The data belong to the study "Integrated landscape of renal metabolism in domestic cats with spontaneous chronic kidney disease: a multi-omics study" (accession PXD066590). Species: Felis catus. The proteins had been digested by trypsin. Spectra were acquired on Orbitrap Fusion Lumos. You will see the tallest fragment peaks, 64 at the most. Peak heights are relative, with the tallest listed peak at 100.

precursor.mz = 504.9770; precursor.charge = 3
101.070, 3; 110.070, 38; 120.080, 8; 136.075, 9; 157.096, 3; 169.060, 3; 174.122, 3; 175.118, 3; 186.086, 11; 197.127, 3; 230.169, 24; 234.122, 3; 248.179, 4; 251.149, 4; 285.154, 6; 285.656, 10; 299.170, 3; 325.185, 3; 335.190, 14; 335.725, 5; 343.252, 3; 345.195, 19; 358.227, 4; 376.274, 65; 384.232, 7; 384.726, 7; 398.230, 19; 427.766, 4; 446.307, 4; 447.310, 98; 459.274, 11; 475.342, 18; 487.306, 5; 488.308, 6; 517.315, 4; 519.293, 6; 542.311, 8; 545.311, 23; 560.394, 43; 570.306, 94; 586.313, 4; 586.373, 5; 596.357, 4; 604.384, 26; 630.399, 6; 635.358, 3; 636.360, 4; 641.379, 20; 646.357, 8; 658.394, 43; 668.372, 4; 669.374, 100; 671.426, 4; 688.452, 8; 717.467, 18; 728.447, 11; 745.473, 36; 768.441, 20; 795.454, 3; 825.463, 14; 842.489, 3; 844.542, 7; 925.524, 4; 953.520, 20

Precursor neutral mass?
The expression (m/z − 1.00728) × 3 evaluates to 1511.909 Da.

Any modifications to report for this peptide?
Yes, it is modified: a TMT 6/10/11-plex tag on the N-terminus and a TMT 6/10/11-plex tag on K10.

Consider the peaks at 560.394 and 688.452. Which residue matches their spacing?
Subtraction gives 128.058, which matches the residue mass of glutamine (Q) (128.059).

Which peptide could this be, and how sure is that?
[TMT6plex]-DPQVVGQLAK[TMT6plex]
Match probability: 99%

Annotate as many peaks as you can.
mz,ion
101.070,Q immonium
157.096,internal-VG
186.086,internal-GQ
230.169,cleaved tag
285.154,internal-VGQ
299.170,internal-GQL
325.185,internal-PQV
345.195,b1
376.274,y1
447.310,y2
542.311,a3
560.394,y3
570.306,b3
641.379,a4
669.374,b4
671.426,y4-NH3
688.452,y4
728.447,y5-NH3
745.473,y5
768.441,b5
825.463,b6
844.542,y6
925.524,a7
953.520,b7
Apparently also in the isolation window: [TMT6plex]-VSELHLEVK[TMT6plex], charge 3, m/z 504.64; its peaks: y2 475.342, b3 545.311, y3 604.384, b4 658.394, y4 717.467, b5 795.454